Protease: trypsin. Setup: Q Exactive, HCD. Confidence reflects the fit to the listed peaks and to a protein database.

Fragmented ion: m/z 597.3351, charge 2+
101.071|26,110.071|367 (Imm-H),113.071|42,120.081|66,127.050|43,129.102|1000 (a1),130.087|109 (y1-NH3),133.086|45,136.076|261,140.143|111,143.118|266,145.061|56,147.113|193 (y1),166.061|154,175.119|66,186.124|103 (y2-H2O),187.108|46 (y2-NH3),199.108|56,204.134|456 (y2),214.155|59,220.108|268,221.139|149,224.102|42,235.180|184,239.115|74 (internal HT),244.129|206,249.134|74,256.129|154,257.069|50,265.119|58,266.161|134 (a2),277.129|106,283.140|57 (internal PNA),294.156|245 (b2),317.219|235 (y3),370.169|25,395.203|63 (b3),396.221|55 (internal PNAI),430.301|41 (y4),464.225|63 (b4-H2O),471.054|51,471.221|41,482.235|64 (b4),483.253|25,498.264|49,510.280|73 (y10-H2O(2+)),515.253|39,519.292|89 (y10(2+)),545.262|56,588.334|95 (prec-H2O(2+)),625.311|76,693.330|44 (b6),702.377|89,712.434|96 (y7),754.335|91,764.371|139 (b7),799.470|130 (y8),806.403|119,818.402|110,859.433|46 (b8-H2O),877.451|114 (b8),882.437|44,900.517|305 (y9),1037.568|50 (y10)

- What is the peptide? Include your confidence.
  {"(+57.02)-VHTSPNAIIGK": 0.85}

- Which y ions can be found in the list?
  y1, y2, y3, y4, y7, y8, y9 and y10.

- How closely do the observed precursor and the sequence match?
  The calculated m/z comes out at 597.3355, for an error of -0.6 ppm.

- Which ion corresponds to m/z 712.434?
  Peak at m/z 712.434, assigned y7: the last 7 residues (PNAIIGK), charge 1+.

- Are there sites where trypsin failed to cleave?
  Missed cleavages: none.